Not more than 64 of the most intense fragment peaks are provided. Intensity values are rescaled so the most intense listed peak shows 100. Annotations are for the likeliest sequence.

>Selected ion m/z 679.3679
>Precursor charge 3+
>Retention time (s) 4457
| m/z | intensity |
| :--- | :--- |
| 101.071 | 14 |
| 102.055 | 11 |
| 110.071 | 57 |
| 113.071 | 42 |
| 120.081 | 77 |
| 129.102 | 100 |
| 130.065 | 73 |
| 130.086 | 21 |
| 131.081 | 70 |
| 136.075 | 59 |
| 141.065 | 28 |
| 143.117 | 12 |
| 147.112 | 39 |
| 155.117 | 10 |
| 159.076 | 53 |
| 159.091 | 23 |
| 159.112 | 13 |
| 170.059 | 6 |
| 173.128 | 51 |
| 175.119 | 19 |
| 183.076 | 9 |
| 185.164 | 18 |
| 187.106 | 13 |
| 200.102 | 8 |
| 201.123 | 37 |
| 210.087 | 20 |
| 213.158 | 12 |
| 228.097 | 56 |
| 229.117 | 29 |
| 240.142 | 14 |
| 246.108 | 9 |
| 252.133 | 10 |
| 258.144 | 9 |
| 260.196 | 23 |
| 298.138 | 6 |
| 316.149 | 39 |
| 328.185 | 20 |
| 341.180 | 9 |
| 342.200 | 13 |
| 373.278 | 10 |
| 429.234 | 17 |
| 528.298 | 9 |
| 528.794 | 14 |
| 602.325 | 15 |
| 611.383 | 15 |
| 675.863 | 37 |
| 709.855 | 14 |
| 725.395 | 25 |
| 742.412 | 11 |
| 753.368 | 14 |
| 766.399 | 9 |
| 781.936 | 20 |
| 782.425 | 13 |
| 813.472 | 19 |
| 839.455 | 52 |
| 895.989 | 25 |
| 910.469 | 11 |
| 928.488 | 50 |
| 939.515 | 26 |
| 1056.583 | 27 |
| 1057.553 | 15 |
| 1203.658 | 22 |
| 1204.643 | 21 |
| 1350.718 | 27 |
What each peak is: {"110.07": "Imm-H", "120.08": "Imm-F", "129.10": "y1-H2O", "130.09": "y1-NH3", "131.08": "a2", "141.07": "b2-H2O", "147.11": "y1", "159.08": "b2", "173.13": "SL-CO internal", "185.16": "LV-CO internal", "201.12": "SL internal", "213.16": "LV internal", "228.10": "b3-H2O", "229.12": "LD internal", "246.11": "b3", "260.20": "y2", "298.14": "SLD-H2O internal", "316.15": "SLD internal", "328.19": "DLV internal", "341.18": "b4-H2O", "342.20": "LDL internal", "373.28": "y3", "429.23": "SLDL internal", "528.79": "y9^2", "602.33": "y10^2", "611.38": "y5", "675.86": "y11^2", "725.40": "y12^2", "781.94": "y13^2", "813.47": "y7", "839.46": "y14^2", "895.99": "y15^2", "910.47": "y8-H2O", "928.49": "y8", "939.52": "y16^2", "1056.58": "y9", "1203.66": "y10", "1350.72": "y11"}
Best match: GTSLDLVFFKDAMTHLIK
Estimated probability: 99%
PTMs: none
Theoretical neutral mass: 2035.0812 Da
Source protein: Dynein axonemal heavy chain 8 (DNAH8, Q96JB1)
Location: 2787-2804
Protein's organism: Homo sapiens
Precursor neutral mass: 2035.082 Da
Order not shown by the fragments: G1-T2, A12-M13, T14-H15

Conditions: The sample derives from Homo sapiens. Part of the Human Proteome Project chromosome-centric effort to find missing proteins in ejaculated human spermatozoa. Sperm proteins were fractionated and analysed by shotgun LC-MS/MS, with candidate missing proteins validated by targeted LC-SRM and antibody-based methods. Sample details: material: ejaculated spermatozoa. Proteolytic enzyme: trypsin. Peptide fragmentation: HCD.